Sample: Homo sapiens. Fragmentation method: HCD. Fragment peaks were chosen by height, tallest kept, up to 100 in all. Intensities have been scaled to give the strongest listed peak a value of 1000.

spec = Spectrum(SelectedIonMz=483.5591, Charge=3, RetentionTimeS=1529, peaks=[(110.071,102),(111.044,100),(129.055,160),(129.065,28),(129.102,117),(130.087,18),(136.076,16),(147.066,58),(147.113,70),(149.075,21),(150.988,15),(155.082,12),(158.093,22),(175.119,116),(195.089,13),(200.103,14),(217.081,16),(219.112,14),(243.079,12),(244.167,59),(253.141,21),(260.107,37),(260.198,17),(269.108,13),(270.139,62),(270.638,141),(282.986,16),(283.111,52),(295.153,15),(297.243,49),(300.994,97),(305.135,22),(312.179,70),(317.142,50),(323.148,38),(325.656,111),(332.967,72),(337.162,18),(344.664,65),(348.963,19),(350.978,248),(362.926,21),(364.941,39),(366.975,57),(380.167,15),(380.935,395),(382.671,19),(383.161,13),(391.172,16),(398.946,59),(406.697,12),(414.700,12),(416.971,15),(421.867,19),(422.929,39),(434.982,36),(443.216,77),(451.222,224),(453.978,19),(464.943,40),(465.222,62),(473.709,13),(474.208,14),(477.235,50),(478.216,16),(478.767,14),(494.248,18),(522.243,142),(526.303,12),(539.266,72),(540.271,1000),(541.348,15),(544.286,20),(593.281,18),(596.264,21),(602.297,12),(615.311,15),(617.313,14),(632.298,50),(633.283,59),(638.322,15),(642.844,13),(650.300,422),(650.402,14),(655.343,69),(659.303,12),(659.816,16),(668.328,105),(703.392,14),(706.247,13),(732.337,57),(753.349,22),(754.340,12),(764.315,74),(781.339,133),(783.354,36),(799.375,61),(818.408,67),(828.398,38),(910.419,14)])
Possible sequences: {"NAHGAAQMQPMHR": "99%"}
Modifications: none
Chemical formula: C58H93N23O17S2
Explained intensity: 49%
Bond coverage: 10 of 12
Protein: Transcription factor SOX-2 (SOX2, P48431)
Protein positions: 187-199
Measured neutral mass: 1447.655 Da
Fragment annotation: imm. H at 110.07, int GA at 129.07, a_2 at 158.09, y_1 at 175.12, int HG at 195.09, int AQ at 200.10, int QM at 260.11, int MH at 269.11, y_4++ at 270.64, a_3 at 295.15, b_3-H2O at 305.14, y_2 at 312.18, b_7-NH3++ at 317.14, b_3 at 323.15, b_7++ at 325.66, int AHGA at 337.16, b_4 at 380.17, b_8++ at 391.17, y_11+++ at 421.87, y_3 at 443.22, a_6 at 494.25, b_6 at 522.24, y_4 at 540.27, y_11++ at 632.30, b_7-NH3 at 633.28, b_7 at 650.30, y_12-NH3++ at 659.30, y_5 at 668.33, a_8 at 753.35, b_8-NH3 at 764.32, b_8 at 781.34, y_6 at 799.38